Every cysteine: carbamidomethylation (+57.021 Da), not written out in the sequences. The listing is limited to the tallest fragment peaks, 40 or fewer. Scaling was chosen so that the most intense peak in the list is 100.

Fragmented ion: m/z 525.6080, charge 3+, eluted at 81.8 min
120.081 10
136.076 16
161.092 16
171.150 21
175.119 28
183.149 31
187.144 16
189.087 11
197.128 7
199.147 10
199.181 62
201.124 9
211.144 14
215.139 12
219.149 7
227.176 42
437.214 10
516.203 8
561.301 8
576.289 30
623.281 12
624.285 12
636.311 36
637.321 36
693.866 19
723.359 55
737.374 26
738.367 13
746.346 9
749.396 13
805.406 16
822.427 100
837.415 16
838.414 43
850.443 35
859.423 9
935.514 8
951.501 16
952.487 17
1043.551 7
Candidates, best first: no reliable match
Precursor neutral mass: 1573.802 Da

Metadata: Species of origin: Moorella thermoacetica ATCC 39073. The sample: strain: ATCC 39073. The protein sample was treated with trypsin for digestion. Note that the data were acquired on Orbitrap Fusion Lumos with HCD fragmentation.